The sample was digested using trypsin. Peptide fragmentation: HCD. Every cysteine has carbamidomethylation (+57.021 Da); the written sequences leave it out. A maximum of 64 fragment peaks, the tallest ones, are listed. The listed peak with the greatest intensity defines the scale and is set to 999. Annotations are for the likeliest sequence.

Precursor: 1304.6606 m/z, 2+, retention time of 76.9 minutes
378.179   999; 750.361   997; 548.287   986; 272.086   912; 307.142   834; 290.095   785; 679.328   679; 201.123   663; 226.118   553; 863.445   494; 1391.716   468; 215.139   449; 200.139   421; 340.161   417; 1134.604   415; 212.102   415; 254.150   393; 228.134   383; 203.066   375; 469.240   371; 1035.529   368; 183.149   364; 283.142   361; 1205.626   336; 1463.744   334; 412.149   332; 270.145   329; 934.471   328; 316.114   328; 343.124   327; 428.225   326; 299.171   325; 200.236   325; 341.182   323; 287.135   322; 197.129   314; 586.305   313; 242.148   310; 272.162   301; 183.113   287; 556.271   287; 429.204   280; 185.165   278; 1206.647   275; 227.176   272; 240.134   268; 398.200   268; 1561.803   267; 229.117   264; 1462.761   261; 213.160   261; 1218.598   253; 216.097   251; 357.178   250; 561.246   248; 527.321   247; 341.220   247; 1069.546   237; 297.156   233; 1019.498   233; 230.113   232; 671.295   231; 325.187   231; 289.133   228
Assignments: {"y2 +CK": 307.142, "y3 +A": 378.179, "y5 +GL": 548.287, "y6 +M": 679.328, "y7 +A": 750.361, "y8 +L": 863.445, "y9 +A": 934.471, "y10 +T": 1035.529, "y11 +V": 1134.604, "y12 +A": 1205.626, "y13 +W": 1391.716, "y14 +A": 1462.761, "y15 +V": 1561.803, "b2 +SD": 203.066, "b3 +S": 290.095, "b6 +LAS": 561.246, "y2-H2O": 289.133, "b3-H2O": 272.086, "b8-H2O": 671.295, "SL-H2O internal": 183.113, "SL internal": 201.123, "ASA-H2O internal": 212.102, "SAG internal": 216.097, "ASA internal": 230.113, "GLA internal": 242.148, "SLA-H2O internal": 254.150, "SLA internal": 272.162, "ASAG internal": 287.135, "VAWA internal": 428.225}
Peptide call: SDSLASAGATSVVAWAVTALAMGLACK - near certain, 99%
Formula: C112H186N30O37S2; Precursor error: +1.1 ppm; Explained intensity: 56%; Bond coverage: 16 of 26; Order taken from the database: S1-D2, L4-S6, A7-V12, G23-L24, C26-K27